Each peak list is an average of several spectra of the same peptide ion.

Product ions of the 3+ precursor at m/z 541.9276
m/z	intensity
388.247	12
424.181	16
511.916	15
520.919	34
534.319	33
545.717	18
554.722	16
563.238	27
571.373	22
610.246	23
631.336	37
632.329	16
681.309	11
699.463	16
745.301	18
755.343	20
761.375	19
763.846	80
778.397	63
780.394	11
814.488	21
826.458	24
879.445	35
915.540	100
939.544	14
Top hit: PGGM(ox)KEETFDQLQK
Posterior probability: 90%
Molecular formula: C69H110N18O25S
Intensity explained: 53%
Fragment annotation: y3 388.247, b10-H2O++ 545.717, b10++ 554.722, b11-NH3++ 610.246, y5 631.336, y5 isotope 632.329, b7-CH4SO 681.309, b7 745.301, y13-NH3++ 755.343, y6-NH3 761.375, y13++ 763.846, y6 778.397, y7 879.445

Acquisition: Sampled organism(s): Zea mays. Ions fragmented via CID.